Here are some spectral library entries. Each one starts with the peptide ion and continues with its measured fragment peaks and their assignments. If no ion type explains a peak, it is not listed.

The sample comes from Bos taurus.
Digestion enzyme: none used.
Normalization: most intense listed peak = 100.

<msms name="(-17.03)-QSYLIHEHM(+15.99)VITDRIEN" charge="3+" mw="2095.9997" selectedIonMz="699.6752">
<peaks>
  <Peak mz="133.060" intensity="1" label="y1"/>
  <Peak mz="136.076" intensity="2" label="Imm-Y"/>
  <Peak mz="362.133" intensity="1" label="b3"/>
  <Peak mz="447.223" intensity="3" label="a4"/>
  <Peak mz="475.217" intensity="5" label="b4"/>
  <Peak mz="646.314" intensity="2" label="y5"/>
  <Peak mz="725.360" intensity="2" label="b6"/>
  <Peak mz="730.334" intensity="2" label="y6-17"/>
  <Peak mz="746.845" intensity="2" label="y12-17^2"/>
  <Peak mz="747.361" intensity="16" label="y6"/>
  <Peak mz="843.419" intensity="1" label="y7-17"/>
  <Peak mz="854.403" intensity="2" label="b7"/>
  <Peak mz="860.445" intensity="13" label="y7"/>
  <Peak mz="942.490" intensity="1" label="y8-17"/>
  <Peak mz="959.513" intensity="8" label="y8"/>
  <Peak mz="963.466" intensity="4" label="a8"/>
  <Peak mz="991.461" intensity="11" label="b8"/>
  <Peak mz="1042.545" intensity="1" label="y9-64"/>
  <Peak mz="1074.500" intensity="3" label="b9-64"/>
  <Peak mz="1106.545" intensity="2" label="y9"/>
  <Peak mz="1138.494" intensity="24" label="b9"/>
  <Peak mz="1173.565" intensity="1" label="b10-64"/>
  <Peak mz="1209.569" intensity="6" label="a10"/>
  <Peak mz="1237.566" intensity="15" label="b10"/>
  <Peak mz="1243.606" intensity="4" label="y10"/>
  <Peak mz="1322.653" intensity="3" label="a11"/>
  <Peak mz="1350.647" intensity="3" label="b11"/>
  <Peak mz="1372.647" intensity="3" label="y11"/>
  <Peak mz="1445.708" intensity="7" label="y12-64"/>
  <Peak mz="1509.707" intensity="25" label="y12"/>
  <Peak mz="1558.791" intensity="4" label="y13-64"/>
  <Peak mz="1622.791" intensity="14" label="y13"/>
  <Peak mz="1671.881" intensity="1" label="y14-64"/>
  <Peak mz="1735.874" intensity="6" label="y14"/>
  <Peak mz="1835.909" intensity="1" label="b15"/>
  <Peak mz="1964.944" intensity="10" label="b16"/>
  <Peak mz="2097.000" intensity="100" label="precursor"/>
</peaks>
</msms>
Probability: 99%

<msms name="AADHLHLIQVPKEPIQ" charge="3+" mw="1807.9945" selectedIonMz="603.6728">
<peaks>
  <Peak mz="101.071" intensity="3" label="Imm-Q"/>
  <Peak mz="110.071" intensity="1" label="Imm-H"/>
  <Peak mz="115.086" intensity="2" label="a2"/>
  <Peak mz="130.050" intensity="10" label="y1-17"/>
  <Peak mz="143.081" intensity="1" label="b2"/>
  <Peak mz="147.076" intensity="24" label="y1"/>
  <Peak mz="183.149" intensity="2" label="internal-PI-28"/>
  <Peak mz="211.143" intensity="1" label="internal-PI"/>
  <Peak mz="226.154" intensity="4" label="internal-PK"/>
  <Peak mz="242.149" intensity="2" label="y2-18"/>
  <Peak mz="251.149" intensity="1" label="internal-HL"/>
  <Peak mz="260.159" intensity="2" label="y2"/>
  <Peak mz="355.197" intensity="4" label="internal-PKE"/>
  <Peak mz="357.212" intensity="12" label="y3"/>
  <Peak mz="395.166" intensity="2" label="b4"/>
  <Peak mz="452.249" intensity="2" label="internal-PKEP"/>
  <Peak mz="454.263" intensity="1" label="internal-VPKE"/>
  <Peak mz="468.282" intensity="1" label="internal-KEPI"/>
  <Peak mz="480.257" intensity="1" label="a5"/>
  <Peak mz="508.250" intensity="4" label="b5"/>
  <Peak mz="565.334" intensity="15" label="internal-PKEPI"/>
  <Peak mz="614.349" intensity="2" label="y5"/>
  <Peak mz="617.312" intensity="2" label="a6"/>
  <Peak mz="645.309" intensity="24" label="b6"/>
  <Peak mz="694.380" intensity="2" label="y6-17"/>
  <Peak mz="711.402" intensity="82" label="y6"/>
  <Peak mz="730.400" intensity="11" label="a7"/>
  <Peak mz="758.392" intensity="52" label="b7"/>
  <Peak mz="810.470" intensity="14" label="y7"/>
  <Peak mz="871.476" intensity="41" label="b8"/>
  <Peak mz="920.518" intensity="2" label="y8-18"/>
  <Peak mz="921.504" intensity="9" label="y8-17"/>
  <Peak mz="938.527" intensity="10" label="y8"/>
  <Peak mz="999.534" intensity="100" label="b9"/>
  <Peak mz="1051.610" intensity="3" label="y9"/>
  <Peak mz="1070.608" intensity="5" label="a10"/>
  <Peak mz="1098.602" intensity="50" label="b10"/>
  <Peak mz="1434.785" intensity="7" label="b13-18"/>
  <Peak mz="1452.792" intensity="13" label="b13"/>
  <Peak mz="1549.840" intensity="33" label="b14"/>
  <Peak mz="1634.931" intensity="23" label="a15"/>
  <Peak mz="1662.929" intensity="32" label="b15"/>
  <Peak mz="1666.915" intensity="4" label="y14"/>
</peaks>
</msms>
Probability: 99%

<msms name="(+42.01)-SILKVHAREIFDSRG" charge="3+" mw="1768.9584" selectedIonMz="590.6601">
<peaks>
  <Peak mz="225.123" intensity="2" label="b2-18"/>
  <Peak mz="243.133" intensity="1" label="b2"/>
  <Peak mz="319.171" intensity="4" label="y3"/>
  <Peak mz="1050.531" intensity="1" label="y9"/>
  <Peak mz="1187.587" intensity="5" label="y10"/>
  <Peak mz="1286.657" intensity="11" label="y11"/>
  <Peak mz="1414.751" intensity="17" label="y12"/>
  <Peak mz="1451.797" intensity="8" label="b12"/>
  <Peak mz="1527.835" intensity="16" label="y13"/>
  <Peak mz="1640.915" intensity="4" label="y14"/>
  <Peak mz="1769.960" intensity="100" label="precursor"/>
</peaks>
</msms>
Probability: 99%

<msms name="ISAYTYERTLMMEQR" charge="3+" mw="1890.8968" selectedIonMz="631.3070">
<peaks>
  <Peak mz="136.075" intensity="2" label="Imm-Y"/>
  <Peak mz="173.128" intensity="3" label="a2"/>
  <Peak mz="183.112" intensity="2" label="b2-18"/>
  <Peak mz="201.123" intensity="3" label="b2"/>
  <Peak mz="254.149" intensity="2" label="b3-18"/>
  <Peak mz="303.176" intensity="3" label="y2"/>
  <Peak mz="694.299" intensity="2" label="y5"/>
  <Peak mz="908.429" intensity="1" label="y7"/>
  <Peak mz="1064.531" intensity="2" label="y8"/>
  <Peak mz="1193.569" intensity="1" label="y9"/>
  <Peak mz="1356.637" intensity="7" label="y10"/>
  <Peak mz="1457.685" intensity="22" label="y11"/>
  <Peak mz="1620.746" intensity="27" label="y12"/>
  <Peak mz="1673.770" intensity="2" label="y13-18"/>
  <Peak mz="1691.784" intensity="59" label="y13"/>
  <Peak mz="1760.802" intensity="7" label="y14-18"/>
  <Peak mz="1778.816" intensity="100" label="y14"/>
</peaks>
</msms>
Probability: 99%